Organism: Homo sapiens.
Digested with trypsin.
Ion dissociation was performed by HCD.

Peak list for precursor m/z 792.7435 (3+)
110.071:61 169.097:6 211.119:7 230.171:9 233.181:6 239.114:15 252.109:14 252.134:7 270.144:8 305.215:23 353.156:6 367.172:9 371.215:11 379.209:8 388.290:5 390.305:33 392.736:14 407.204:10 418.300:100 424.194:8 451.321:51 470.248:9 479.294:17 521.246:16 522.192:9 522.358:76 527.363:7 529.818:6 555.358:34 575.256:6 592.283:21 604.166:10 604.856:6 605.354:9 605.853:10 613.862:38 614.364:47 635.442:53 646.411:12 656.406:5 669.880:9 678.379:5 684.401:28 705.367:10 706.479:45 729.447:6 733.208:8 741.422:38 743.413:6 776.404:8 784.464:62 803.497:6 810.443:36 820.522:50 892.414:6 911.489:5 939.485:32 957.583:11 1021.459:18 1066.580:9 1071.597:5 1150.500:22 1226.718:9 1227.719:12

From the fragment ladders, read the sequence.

The precursor ion at m/z 792.7435 carries charge 3+, so its neutral mass is 2375.209 Da.

y series, read from the C-terminus, beginning at water plus a proton (19.018):
y1 451.321: +432.303 = K(+304.21)
y2 522.358: +71.037 = A
y3 635.442: +113.084 = L/I
y4 706.479: +71.037 = A
y5 820.522: +114.043 = N
y6 957.583: +137.061 = H
y? 1226.718: +269.135 = a gap (residues unknown)
From the last y ion up to MH+: 1149.50 = a gap (residues unknown)

b-ion ladder, read starting at the N-terminus, from a single proton (1.007):
b1 418.300: +417.293 = L/I with the terminal +304.21
b2 555.358: +137.058 = H
b3 684.401: +129.043 = E
b4 741.422: +57.021 = G
b5 892.414: +150.992 = C(+47.98)
b6 1021.459: +129.045 = E
b7 1150.500: +129.041 = E

What the steps support is [TMTpro]-LHEGC[Trioxidation]EE<gap 269.135>HNALAK[TMTpro]; they leave the rest open. L = Leu or Ile.

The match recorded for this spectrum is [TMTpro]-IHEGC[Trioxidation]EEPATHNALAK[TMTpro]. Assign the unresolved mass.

- PAT: calculated 269.138, observed 269.135
Whole peptide: calculated 2375.204 Da, measured 2375.209.

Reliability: 0.90
Fragment matches:
ion	m/z
y1	451.32
y2	522.36
y3	635.44
y4	706.48
y5	820.52
y6	957.58
y6++	479.29
y7++	529.82
y9	1226.72
y9++	613.86
y10++	678.38
b1	418.30
b2	555.36
b3	684.40
b4	741.42
b4++	371.22
b5	892.41
b6	1021.46
b7	1150.50
y5-NH3	803.50
y9-H2O++	604.86
y9-NH3++	605.35
a1	390.31
a2	527.36
a3	656.41
internal PA	169.10
internal TH-CO	211.12
internal TH	239.11
internal HN	252.11
internal PAT-H2O	252.13
internal PAT	270.14
internal THN	353.16
internal PATH	407.20
internal ATHN	424.19
internal PATHN	521.25
internal PATHNA	592.28
imm H	110.07
whole tag	305.22
y9-NH3++ iso1	605.85
y9++ iso1	614.36
y9 iso1	1227.72